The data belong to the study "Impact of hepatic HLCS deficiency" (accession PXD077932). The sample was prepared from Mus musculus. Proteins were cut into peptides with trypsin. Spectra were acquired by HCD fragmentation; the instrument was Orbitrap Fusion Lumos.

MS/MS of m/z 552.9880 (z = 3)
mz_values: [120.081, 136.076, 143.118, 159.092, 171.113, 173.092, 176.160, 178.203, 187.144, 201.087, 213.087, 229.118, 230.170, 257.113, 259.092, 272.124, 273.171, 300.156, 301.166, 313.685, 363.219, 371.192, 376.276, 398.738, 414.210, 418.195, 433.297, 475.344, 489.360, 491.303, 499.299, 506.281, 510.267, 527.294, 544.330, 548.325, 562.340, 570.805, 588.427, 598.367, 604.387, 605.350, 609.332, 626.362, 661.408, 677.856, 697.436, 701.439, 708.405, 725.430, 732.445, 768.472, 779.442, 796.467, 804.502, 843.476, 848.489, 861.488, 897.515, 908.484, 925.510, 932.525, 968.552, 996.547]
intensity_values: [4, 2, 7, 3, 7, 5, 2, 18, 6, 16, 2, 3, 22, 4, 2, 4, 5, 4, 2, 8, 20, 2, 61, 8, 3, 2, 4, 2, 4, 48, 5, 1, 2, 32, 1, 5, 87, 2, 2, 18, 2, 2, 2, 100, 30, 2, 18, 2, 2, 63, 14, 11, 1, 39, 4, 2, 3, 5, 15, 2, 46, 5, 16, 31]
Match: RDAALVVAEAVADK[TMT6plex]
Assignment confidence: 99%
Modifications: a TMT 6/10/11-plex tag on K14 | Elemental formula: C69[13C]4H126N19[15N]O23 | Monoisotopic mass: 1655.9409 Da | Precursor mass error: +0.8 ppm | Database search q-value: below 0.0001 | Protein match: Ran GTPase-activating protein 1 (Rangap1, P46061) | Protein positions: 307-320 | Organism: Mus musculus | Measured neutral mass: 1655.942 Da | Residues whose order the peaks leave open: R1-A4
What each peak is: 376.28 is y1, 491.30 is y2, 562.34 is y3, 661.41 is y4, 732.45 is y5, 861.49 is y6, 932.53 is y7, 414.21 is b4, 527.29 is b5, 626.36 is b6, 313.69 is b6²⁺, 725.43 is b7, 363.22 is b7²⁺, 796.47 is b8, 398.74 is b8²⁺, 925.51 is b9, 996.55 is b10, 544.33 is y3-H2O, 843.48 is y6-H2O, 510.27 is b5-NH3, 609.33 is b6-NH3, 708.41 is b7-NH3, 779.44 is b8-NH3, 908.48 is b9-NH3, 499.30 is a5, 598.37 is a6, 697.44 is a7, 768.47 is a8, 897.52 is a9, 968.55 is a10, 143.12 is internal VA-CO, 171.11 is internal VA, 173.09 is internal AE-CO, 201.09 is internal AE, 272.12 is internal AEA, 300.16 is internal VAE, 371.19 is internal DAAL, 230.17 is cleaved tag